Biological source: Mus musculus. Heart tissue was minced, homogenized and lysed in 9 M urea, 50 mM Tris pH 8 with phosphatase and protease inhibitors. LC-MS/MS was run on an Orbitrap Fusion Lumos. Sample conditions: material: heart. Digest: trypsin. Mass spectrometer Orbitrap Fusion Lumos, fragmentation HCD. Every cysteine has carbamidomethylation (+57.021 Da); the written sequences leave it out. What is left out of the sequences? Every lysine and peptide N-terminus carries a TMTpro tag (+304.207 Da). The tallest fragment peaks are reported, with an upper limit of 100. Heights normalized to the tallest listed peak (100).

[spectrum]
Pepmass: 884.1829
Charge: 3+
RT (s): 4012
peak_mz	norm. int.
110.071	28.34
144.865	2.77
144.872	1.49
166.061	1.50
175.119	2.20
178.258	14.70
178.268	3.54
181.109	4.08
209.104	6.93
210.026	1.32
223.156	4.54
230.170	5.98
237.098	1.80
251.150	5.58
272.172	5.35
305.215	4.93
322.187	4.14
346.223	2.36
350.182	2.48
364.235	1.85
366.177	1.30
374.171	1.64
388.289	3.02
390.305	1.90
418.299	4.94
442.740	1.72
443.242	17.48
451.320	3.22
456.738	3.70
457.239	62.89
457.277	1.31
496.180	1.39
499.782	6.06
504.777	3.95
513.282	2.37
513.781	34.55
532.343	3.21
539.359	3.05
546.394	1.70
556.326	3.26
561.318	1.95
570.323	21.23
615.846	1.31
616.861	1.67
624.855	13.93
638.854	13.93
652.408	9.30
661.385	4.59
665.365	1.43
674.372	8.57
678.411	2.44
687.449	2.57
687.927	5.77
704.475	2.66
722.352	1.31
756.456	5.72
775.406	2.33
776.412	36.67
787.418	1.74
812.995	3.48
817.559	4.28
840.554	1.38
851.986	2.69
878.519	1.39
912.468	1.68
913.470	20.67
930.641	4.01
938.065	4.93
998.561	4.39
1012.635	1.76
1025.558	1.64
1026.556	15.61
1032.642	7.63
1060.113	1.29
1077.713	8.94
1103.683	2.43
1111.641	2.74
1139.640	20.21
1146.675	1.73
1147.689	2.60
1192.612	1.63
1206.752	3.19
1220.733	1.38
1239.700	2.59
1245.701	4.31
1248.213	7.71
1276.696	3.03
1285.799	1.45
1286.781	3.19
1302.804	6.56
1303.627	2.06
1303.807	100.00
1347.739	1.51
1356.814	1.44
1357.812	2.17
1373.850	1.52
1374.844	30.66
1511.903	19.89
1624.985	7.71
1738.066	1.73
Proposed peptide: LNEDHLLHAPEFIIKPR (prob. 99%)
Modifications: only the fixed ones; Elemental formula: C110[13C]14H198N28[15N]4O31; Explained intensity: 79%; Bonds covered: 16 of 16; Protein match: Myomesin-1 (Myom1, Q62234); Residues: 249-265; Organism: Mus musculus; Measured neutral mass: 2649.527 Da; Order not fixed by the main ion series: none
Peak identities:
ion	m/z
H immonium	110.071
y1	175.119
internal-HA-CO	181.109
internal-HA	209.104
internal-HL-CO	223.156
internal-HL	251.150
y2	272.172
intact tag	305.215
internal-LHA	322.187
internal-HLL	364.235
internal-DHL	366.177
internal-PEF	374.171
a1	390.305
b1	418.299
b5++	457.239
internal-NEDH	496.180
b6-H2O++	504.777
b6++	513.781
b2	532.343
y6++	539.359
internal-IK	546.394
b7-H2O++	561.318
b7++	570.323
b8++	638.854
y8++	652.408
b3	661.385
b9-H2O++	665.365
b9++	674.372
y3-NH3	687.449
y9++	687.927
y3	704.475
y10++	756.456
b4	776.412
b11++	787.418
y11++	812.995
y4	817.559
b5	913.470
y5	930.641
y13++	938.065
a6	998.561
b6	1026.556
internal-PEFIIK	1032.642
y15++	1060.113
y6	1077.713
a7	1111.641
b7	1139.640
y7	1206.752
b8	1276.696
y8-H2O	1285.799
y8-NH3	1286.781
y8	1303.807
b9	1347.739
y9-NH3	1357.812
y9	1374.844
y10	1511.903
y11	1624.985
y12	1738.066